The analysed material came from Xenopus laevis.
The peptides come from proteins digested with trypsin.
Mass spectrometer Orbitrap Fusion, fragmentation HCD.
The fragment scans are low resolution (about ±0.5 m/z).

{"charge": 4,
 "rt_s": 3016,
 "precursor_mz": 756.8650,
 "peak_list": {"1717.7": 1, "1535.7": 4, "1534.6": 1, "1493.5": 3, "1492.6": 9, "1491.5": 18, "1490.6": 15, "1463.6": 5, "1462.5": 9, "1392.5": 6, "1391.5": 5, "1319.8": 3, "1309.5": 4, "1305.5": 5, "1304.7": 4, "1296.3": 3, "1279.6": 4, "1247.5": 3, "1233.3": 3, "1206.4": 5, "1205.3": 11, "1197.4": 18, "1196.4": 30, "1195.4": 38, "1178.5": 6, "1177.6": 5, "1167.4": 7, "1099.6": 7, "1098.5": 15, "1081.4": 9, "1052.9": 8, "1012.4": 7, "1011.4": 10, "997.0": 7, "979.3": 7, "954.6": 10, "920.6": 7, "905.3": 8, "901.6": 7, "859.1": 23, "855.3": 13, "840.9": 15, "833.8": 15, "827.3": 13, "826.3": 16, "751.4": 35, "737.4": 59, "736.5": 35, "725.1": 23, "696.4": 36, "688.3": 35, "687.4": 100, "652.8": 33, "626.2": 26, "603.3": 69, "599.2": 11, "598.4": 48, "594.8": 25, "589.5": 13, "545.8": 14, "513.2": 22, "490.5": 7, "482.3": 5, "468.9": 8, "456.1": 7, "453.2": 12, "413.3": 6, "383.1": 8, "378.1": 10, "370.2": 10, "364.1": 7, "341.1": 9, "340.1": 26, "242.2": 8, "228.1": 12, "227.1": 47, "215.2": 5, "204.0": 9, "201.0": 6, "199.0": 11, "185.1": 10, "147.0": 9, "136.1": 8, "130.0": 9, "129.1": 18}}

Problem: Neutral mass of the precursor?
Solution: It comes to 3023.431 Da, via (m/z − 1.00728) × 4.

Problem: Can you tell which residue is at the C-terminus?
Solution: Lysine, i.e. K.

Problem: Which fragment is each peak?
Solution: 129.1 y1-H2O, 147.0 y1, 204.0 y2, 378.1 b3, 453.2 b7^2, 456.1 y4, 513.2 y5, 545.8 b9^2, 598.4 y12^2, 603.3 b10^2, 626.2 y6, 652.8 b11^2, 696.4 b12^2, 725.1 y7, 826.3 y8, 859.1 b15^2, 901.6 y18-H2O^2, 905.3 b7, 1011.4 y10, 1012.4 y10 isotope, 1081.4 y11-NH3, 1098.5 y11, 1099.6 y11 isotope, 1177.6 y12-H2O, 1178.5 y12-NH3, 1195.4 y12, 1196.4 y12 isotope, 1205.3 b10, 1206.4 b10 isotope, 1247.5 b23-H2O^2, 1304.7 b11, 1391.5 b12, 1392.5 y26^2, 1462.5 a13, 1490.6 b13, 1534.6 y15

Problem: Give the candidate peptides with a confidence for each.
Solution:
- [Gln->pyro-Glu]-QEHQRENGQDVSVPELPSGQTVIGHDGK (secure, 99%)

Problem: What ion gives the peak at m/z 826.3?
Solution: m/z 826.3, ion y8, the last 8 residues (TVIGHDGK), charge 1+.

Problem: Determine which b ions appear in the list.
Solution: b3, b7, b9, b10, b11, b12, b13 and b15.

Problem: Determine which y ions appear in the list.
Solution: y1, y2, y4, y5, y6, y7, y8, y10, y11, y12, y15 and y26.